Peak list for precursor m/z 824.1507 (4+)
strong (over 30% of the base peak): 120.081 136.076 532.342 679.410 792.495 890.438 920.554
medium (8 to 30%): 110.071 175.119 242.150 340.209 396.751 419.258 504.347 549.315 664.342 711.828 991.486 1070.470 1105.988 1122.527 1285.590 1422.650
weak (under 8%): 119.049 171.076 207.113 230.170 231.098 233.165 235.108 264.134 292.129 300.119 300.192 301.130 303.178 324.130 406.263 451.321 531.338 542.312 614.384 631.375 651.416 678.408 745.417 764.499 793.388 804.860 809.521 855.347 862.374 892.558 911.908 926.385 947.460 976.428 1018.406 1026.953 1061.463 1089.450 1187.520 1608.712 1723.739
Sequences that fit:
1. [+304.2071]-NIFLQYASTEVDGEHYMTPEDFVQR, high, 99%
Monoisotopic mass: 3292.5671 Da
Error: +2.0 ppm
Intensity explained: 88%
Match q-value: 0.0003
Organism: Mus musculus
Measured neutral mass: 3292.574 Da
Stretches of unproven order: G13-E14, F22-V23
Peak assignments: 110.071 [imm H], 120.081 [imm F], 136.076 [imm Y], 175.119 [y1], 207.113 [int YA-CO], 231.098 [int TE], 235.108 [int YA], 242.150 [int LQ], 264.134 [int QY-CO], 292.129 [int QY], 301.130 [int HY], 303.178 [y2], 324.130 [int GEH], 419.258 [b1], 504.347 [a2], 532.342 [b2], 549.315 [y4], 651.416 [a3], 664.342 [y5], 679.410 [b3], 711.828 [y11 2+], 764.499 [a4], 792.495 [b4], 793.388 [y6], 804.860 [y13 2+], 862.374 [y14 2+], 890.438 [y7], 892.558 [a5], 911.908 [y15 2+], 920.554 [b5], 976.428 [y16 2+], 991.486 [y8], 1026.953 [y17 2+], 1061.463 [y18-H2O 2+], 1070.470 [y18 2+], 1105.988 [y19 2+], 1122.527 [y9], 1187.520 [y20 2+], 1285.590 [y10], 1422.650 [y11], 1608.712 [y13], 1723.739 [y14]

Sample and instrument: Organisms in this study: Acyrthosiphon pisum and Mus musculus. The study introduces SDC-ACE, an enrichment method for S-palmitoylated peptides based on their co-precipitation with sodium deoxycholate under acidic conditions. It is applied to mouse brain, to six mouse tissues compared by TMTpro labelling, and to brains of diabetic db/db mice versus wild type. Conditions of this sample: material: tissue membrane protein fraction (pooled TMT mix of six tissues); tmt channels: kidney, heart, brain, liver, brown adipose tissue, white adipose tissue (2 replicates each), tissue mixture; extract: SDC-ACE enriched de-palmitoylated peptides; method: TMTpro labelling, high pH RP fractionation, Orbitrap Exploris 480, HCD; fraction: high pH fraction 05. Proteolysis was carried out with trypsin. Fragmentation by HCD.